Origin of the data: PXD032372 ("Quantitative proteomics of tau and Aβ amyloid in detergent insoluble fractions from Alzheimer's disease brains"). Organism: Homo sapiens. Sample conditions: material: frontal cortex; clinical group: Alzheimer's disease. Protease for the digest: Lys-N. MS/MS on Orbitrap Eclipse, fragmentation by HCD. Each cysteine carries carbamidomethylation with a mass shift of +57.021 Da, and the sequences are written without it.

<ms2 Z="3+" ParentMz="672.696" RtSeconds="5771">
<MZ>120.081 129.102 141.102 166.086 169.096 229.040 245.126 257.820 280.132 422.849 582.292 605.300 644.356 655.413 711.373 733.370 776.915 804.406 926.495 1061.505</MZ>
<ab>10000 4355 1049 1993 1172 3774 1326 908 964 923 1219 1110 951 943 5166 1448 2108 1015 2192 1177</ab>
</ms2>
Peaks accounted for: 166.086 = y1 +F; 280.132 = y2 +N; 733.370 = b7; 804.406 = b8 +A; 1061.505 = b10 +EQ; 776.915 = b14++; 711.373 = b13-H2O++; 245.126 = int(PF); 120.081 = imm(F)
Putative peptide: KPFMTGAAEQIKHILANF, 0.90
PTMs: none
Share of listed intensity explained: 58%
Residues the ladder does not order: K1-A7, E9-Q10, I11-I14, L15-A16